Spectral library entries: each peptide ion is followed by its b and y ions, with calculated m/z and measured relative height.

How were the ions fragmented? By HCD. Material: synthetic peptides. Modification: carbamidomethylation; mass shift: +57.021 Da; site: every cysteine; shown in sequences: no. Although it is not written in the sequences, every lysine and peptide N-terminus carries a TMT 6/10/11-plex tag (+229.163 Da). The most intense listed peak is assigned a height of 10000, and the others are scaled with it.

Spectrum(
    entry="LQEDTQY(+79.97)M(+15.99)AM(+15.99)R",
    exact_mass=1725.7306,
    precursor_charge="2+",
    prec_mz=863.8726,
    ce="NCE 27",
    data=[(175.12,3101,"y1"),(322.15,700,"y2"),(343.25,5298,"b1"),(393.19,800,"y3"),(471.31,2700,"b2"),(540.23,600,"y4"),(600.36,2500,"b3"),(715.38,10000,"b4"),(783.26,500,"y5"),(816.43,1000,"b5"),(944.49,1200,"b6"),(1012.36,4399,"y7"),(1127.39,800,"y8"),(1187.52,1000,"b7"),(1256.43,800,"y9"),(1334.55,600,"b8"),(1384.49,500,"y10"),(1405.59,600,"b9"),(1552.63,500,"b10")]
)

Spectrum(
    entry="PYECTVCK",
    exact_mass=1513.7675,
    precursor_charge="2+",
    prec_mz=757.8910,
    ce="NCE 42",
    data=[(327.22,1000,"b1"),(376.28,7202,"y1"),(490.29,5498,"b2"),(536.31,10000,"y2"),(619.33,7300,"b3"),(635.37,4399,"y3"),(736.42,3501,"y4"),(779.36,4700,"b4"),(880.41,5098,"b5"),(896.45,2700,"y5"),(979.48,2600,"b6"),(1025.50,2600,"y6"),(1188.56,900,"y7")]
)

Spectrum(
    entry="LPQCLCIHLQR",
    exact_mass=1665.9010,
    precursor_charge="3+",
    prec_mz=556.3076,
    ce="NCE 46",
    data=[(175.12,2200,"y1"),(277.16,800,"y4(2+)"),(303.18,1200,"y2"),(343.25,10000,"b1"),(416.26,1801,"y3"),(440.31,800,"b2"),(553.32,2500,"y4"),(568.37,3799,"b3"),(666.40,1000,"y5"),(728.40,1400,"b4"),(826.44,1300,"y6"),(841.48,300,"b5"),(939.52,300,"y7"),(1001.51,300,"b6"),(1099.55,200,"y8")]
)

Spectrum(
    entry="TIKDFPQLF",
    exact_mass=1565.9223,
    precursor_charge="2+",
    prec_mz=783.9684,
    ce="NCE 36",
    data=[(166.09,200,"y1"),(279.17,200,"y2"),(331.22,700,"b1"),(444.30,500,"b2"),(458.80,10000,"b4(2+)"),(504.28,500,"y4"),(532.33,3201,"b5(2+)"),(580.86,1899,"b6(2+)"),(644.89,7100,"b7(2+)"),(651.35,200,"y5"),(701.43,1100,"b8(2+)"),(801.56,300,"b3"),(916.59,3401,"b4"),(1063.66,1100,"b5"),(1123.63,300,"y7"),(1236.72,200,"y8"),(1288.77,300,"b7")]
)

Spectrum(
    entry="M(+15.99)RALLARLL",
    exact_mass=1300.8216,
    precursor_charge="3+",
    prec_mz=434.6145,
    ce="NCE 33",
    data=[(132.10,2666,"y1"),(245.19,1555,"y2"),(267.16,1888,"b2(2+)"),(293.21,889,"y5(2+)"),(302.68,333,"b3(2+)"),(349.75,222,"y6(2+)"),(377.21,333,"b1"),(385.27,333,"y7(2+)"),(401.29,1111,"y3"),(415.76,1555,"b5(2+)"),(451.28,889,"b6(2+)"),(463.32,5444,"y8(2+)"),(472.32,10000,"y4"),(585.41,9111,"y5"),(698.49,2778,"y6"),(769.53,2666,"y7")]
)

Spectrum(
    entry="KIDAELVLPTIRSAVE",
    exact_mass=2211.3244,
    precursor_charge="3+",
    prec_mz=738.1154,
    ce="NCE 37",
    data=[(148.06,500,"y1"),(247.13,200,"y2"),(294.22,600,"b1(2+)"),(350.76,300,"b2(2+)"),(408.27,6899,"b3(2+)"),(436.75,600,"y8(2+)"),(443.79,900,"b4(2+)"),(508.31,10000,"b5(2+)"),(561.30,200,"y5"),(564.86,9302,"b6(2+)"),(587.43,300,"b1"),(614.39,5601,"b7(2+)"),(670.93,1700,"b8(2+)"),(674.38,300,"y6"),(769.98,100,"b10(2+)"),(775.43,600,"y7"),(815.54,400,"b3"),(872.48,6001,"y8"),(886.58,200,"b4"),(985.57,1899,"y9"),(1015.62,800,"b5"),(1084.64,1000,"y10"),(1128.70,700,"b6"),(1197.72,600,"y11"),(1227.77,400,"b7"),(1326.76,200,"y12"),(1340.86,200,"b8"),(1397.80,600,"y13"),(1512.83,100,"y14")]
)

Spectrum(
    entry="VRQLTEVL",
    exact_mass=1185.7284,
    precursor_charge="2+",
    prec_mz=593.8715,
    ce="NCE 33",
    data=[(231.17,1250,"y2"),(478.79,10000,"b6(2+)"),(528.32,6250,"b7(2+)"),(956.57,1250,"b6")]
)

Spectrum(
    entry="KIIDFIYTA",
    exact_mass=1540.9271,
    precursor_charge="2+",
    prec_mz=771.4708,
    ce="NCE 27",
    data=[(191.10,800,"y2"),(354.17,700,"y3"),(464.82,3101,"b4(2+)"),(538.35,2100,"b5(2+)"),(587.43,100,"b1"),(594.89,8101,"b6(2+)"),(614.32,100,"y5"),(676.42,10000,"b7(2+)"),(700.51,100,"b2"),(726.95,6401,"b8(2+)"),(813.60,200,"b3"),(928.62,300,"b4"),(1075.69,300,"b5"),(1188.78,900,"b6"),(1351.84,200,"b7")]
)

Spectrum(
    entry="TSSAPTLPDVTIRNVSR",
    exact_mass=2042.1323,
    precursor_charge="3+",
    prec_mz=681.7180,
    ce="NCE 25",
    data=[(175.12,1111,"y1"),(472.79,10000,"y8(2+)"),(887.50,1111,"b7"),(935.02,2222,"b16(2+)"),(1099.58,4443,"b9")]
)

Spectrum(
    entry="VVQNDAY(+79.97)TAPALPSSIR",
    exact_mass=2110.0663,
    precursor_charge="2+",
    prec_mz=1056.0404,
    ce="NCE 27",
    data=[(175.12,2500,"y1"),(288.20,300,"y2"),(329.24,5098,"b1"),(375.24,800,"y3"),(428.31,4399,"b2"),(556.37,2600,"b3"),(559.32,10000,"y5"),(670.41,1300,"b4"),(672.40,2600,"y6"),(785.44,6899,"b5"),(840.49,6602,"y8"),(856.47,1200,"b6"),(911.53,1300,"y9"),(1012.58,1200,"y10"),(1099.50,1000,"b7"),(1200.55,1000,"b8"),(1255.61,600,"y11"),(1271.59,4299,"b9"),(1326.65,3701,"y12"),(1439.68,1100,"b11"),(1441.67,900,"y13"),(1552.76,4099,"b12"),(1555.72,800,"y14"),(1782.84,1200,"y16"),(1936.96,400,"b16")]
)

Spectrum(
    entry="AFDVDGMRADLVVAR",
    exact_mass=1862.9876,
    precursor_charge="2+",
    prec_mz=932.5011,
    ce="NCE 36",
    data=[(175.12,7300,"y1"),(246.16,600,"y2"),(301.21,2400,"b1"),(345.22,600,"y3"),(444.29,600,"y4"),(448.28,1200,"b2"),(544.31,10000,"y10(2+)"),(557.38,7598,"y5"),(563.30,5200,"b3"),(601.82,500,"y11(2+)"),(651.35,5698,"y12(2+)"),(654.32,1899,"b10(2+)"),(662.37,900,"b4"),(672.40,800,"y6"),(708.87,500,"y13(2+)"),(710.86,800,"b11(2+)"),(743.44,1400,"y7"),(760.39,1700,"b12(2+)"),(777.40,7002,"b5"),(809.93,1500,"b13(2+)"),(834.42,500,"b6"),(845.45,1400,"b14(2+)"),(1087.60,2200,"y10"),(1307.63,1500,"b10")]
)